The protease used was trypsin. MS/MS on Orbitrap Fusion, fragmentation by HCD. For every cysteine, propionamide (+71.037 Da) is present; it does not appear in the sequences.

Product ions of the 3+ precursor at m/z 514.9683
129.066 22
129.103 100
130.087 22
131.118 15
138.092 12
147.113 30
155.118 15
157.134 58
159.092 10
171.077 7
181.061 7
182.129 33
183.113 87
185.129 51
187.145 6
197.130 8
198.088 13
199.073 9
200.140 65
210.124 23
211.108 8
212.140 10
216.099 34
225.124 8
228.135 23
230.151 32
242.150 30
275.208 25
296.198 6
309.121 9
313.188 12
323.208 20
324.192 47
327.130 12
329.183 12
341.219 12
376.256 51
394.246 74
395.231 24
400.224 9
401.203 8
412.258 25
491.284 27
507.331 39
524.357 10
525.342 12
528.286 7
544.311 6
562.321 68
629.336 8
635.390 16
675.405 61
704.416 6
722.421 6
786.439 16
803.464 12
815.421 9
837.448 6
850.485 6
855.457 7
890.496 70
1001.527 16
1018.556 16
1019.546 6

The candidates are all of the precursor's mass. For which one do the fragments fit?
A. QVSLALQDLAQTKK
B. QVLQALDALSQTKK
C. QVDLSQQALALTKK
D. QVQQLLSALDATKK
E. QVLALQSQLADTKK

QVLALQSQLADTKK, option E.

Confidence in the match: very high, 99%
Interpreted peaks: 129.10 -> y(1)-H2O; 130.09 -> y(1)-NH3; 147.11 -> y(1); 157.13 -> internal LA-CO; 185.13 -> internal LA; 198.09 -> internal QS-H2O; 200.14 -> a(2); 210.12 -> b(2)-H2O; 211.11 -> b(2)-NH3; 212.14 -> internal TK-H2O; 216.10 -> internal QS; 228.14 -> b(2); 230.15 -> internal TK; 242.15 -> internal LQ; 275.21 -> y(2); 313.19 -> internal ALQ; 323.21 -> b(3)-H2O; 324.19 -> b(3)-NH3; 329.18 -> internal LQS; 341.22 -> b(3); 376.26 -> y(3); 394.25 -> b(4)-H2O; 395.23 -> b(4)-NH3; 401.20 -> internal LADT; 412.26 -> b(4); 491.28 -> y(4); 507.33 -> b(5)-H2O; 525.34 -> b(5); 544.31 -> y(5)-H2O; 562.32 -> y(5); 635.39 -> b(6)-H2O; 675.41 -> y(6); 722.42 -> b(7)-H2O; 786.44 -> y(7)-NH3; 803.46 -> y(7); 850.49 -> b(8)-H2O; 890.50 -> y(8); 1001.53 -> y(9)-NH3; 1018.56 -> y(9)